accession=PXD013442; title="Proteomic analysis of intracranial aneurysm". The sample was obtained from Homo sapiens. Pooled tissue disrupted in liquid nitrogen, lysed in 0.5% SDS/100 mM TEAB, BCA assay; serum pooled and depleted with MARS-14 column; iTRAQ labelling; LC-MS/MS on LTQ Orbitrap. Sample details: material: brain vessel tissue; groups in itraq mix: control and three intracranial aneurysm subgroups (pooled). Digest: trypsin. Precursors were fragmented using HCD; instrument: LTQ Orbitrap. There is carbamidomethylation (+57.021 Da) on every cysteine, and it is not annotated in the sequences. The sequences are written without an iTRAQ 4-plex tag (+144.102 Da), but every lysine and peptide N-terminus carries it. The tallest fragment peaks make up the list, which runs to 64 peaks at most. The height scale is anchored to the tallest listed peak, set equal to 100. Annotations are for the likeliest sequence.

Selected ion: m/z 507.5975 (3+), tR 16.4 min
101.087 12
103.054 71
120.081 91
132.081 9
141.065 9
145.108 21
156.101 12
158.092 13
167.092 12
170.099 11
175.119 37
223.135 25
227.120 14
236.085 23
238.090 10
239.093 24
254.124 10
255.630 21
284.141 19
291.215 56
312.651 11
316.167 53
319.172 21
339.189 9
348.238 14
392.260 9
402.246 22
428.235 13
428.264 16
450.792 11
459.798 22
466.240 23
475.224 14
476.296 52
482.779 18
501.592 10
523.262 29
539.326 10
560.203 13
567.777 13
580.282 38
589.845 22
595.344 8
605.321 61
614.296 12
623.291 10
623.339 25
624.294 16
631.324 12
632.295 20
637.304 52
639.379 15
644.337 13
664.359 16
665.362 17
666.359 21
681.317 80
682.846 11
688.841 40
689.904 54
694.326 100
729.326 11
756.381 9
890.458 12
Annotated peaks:
175.119  y1 +R
223.135  y3^2 +NR
631.324  y5 +GE
316.167  y5^2
567.777  y10^2
632.295  y11^2 +E
890.458  b7
158.092  y1-NH3
428.235  y3-NH3
614.296  y5-NH3
729.326  y6-NH3
623.291  y11-H2O^2
644.337  b5-H2O
501.592  precursor-H2O^3
145.108  whole tag
Peptide call: IETSSLDGENRR (0.90)
Formula: C58[13C]3H105N20[15N]O24
Monoisotopic mass: 1519.7712 Da
Error: -0.4 ppm
Bond coverage: 5 of 11
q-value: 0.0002
Organism: Homo sapiens
Neutral mass: 1519.771 Da
Order taken from the database: T3-D7, G8-E9, N10-R11